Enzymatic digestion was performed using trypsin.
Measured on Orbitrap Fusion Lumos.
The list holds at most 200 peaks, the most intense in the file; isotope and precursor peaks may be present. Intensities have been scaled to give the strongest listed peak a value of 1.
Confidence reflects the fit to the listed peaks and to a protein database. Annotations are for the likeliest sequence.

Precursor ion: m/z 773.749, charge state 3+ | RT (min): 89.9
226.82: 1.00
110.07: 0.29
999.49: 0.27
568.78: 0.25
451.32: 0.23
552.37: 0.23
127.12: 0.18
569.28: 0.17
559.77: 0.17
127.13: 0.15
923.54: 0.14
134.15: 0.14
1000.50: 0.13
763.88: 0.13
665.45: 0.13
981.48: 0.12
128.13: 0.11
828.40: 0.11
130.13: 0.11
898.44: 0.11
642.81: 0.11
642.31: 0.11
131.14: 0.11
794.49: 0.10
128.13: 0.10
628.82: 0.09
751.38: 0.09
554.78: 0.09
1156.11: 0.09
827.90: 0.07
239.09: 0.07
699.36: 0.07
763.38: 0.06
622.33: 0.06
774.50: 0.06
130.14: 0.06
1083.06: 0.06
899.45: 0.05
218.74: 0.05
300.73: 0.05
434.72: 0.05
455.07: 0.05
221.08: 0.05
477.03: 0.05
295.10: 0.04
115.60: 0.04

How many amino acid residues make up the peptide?
14 residues.

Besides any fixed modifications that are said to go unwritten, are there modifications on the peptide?
Yes, a TMTpro tag on the N-terminus and a TMTpro tag on K14.

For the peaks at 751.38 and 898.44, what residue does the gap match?
Observed 147.06, residue mass 147.07, matched to phenylalanine (F).

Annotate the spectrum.
451.32 y1 +K[TMTpro], 552.37 y2 +T, 665.45 y3 +L, 794.49 y4 +E, 923.54 y5 +E, 622.33 b3 +[TMTpro]-TSE, 751.38 b4 +E, 898.44 b5 +F, 999.49 b6 +T, 568.78 b7²⁺ +H, 642.31 b8²⁺ +F, 763.38 b10²⁺ +LE, 827.90 b11²⁺ +E, 981.48 b6-H2O, 559.77 b7-H2O²⁺, 110.07 imm H, 127.12 tag reporter, 127.13 tag reporter, 128.13 tag reporter, 128.13 tag reporter, 130.13 tag reporter, 130.14 tag reporter, 131.14 tag reporter, 134.15 tag reporter, 569.28 b7²⁺+i, 642.81 b8²⁺+i, 828.40 b11²⁺+i, 1000.50 b6+i

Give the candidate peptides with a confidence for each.
[TMTpro]-TSEEFTHFLEELTK[TMTpro]
Confidence: 0.99

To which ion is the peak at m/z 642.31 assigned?
m/z 642.31 is labelled b8²⁺, which refers to the first 8 residues (TSEEFTHF), charge 2+.

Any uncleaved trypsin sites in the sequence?
Zero missed sites.

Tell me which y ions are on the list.
y1, y2, y3, y4 and y5.